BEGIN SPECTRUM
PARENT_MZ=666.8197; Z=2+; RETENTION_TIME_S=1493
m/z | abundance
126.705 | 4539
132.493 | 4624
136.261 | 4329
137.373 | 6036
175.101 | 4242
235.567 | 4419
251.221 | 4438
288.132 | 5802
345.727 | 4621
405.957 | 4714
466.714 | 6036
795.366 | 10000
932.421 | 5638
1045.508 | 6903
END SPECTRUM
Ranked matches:
1. TWLHTEFEGGR (confidence 90%)
Mods: none; Formula: C60H85N17O18; Error: -0.8 ppm; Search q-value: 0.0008; Taxon: Eubacterium maltosivorans; Precursor neutral mass: 1331.625 Da; Residues whose order the peaks leave open: T1-W2, T5-R11
Fragment matches: 795.37 y7 | 932.42 y8 | 466.71 y8++ | 1045.51 y9 | 288.13 b2

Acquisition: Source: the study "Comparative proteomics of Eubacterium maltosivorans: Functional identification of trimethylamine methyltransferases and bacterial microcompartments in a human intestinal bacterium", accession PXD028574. Source species: Eubacterium maltosivorans. Cleaved with trypsin. Acquisition: HCD on Orbitrap Exploris 480.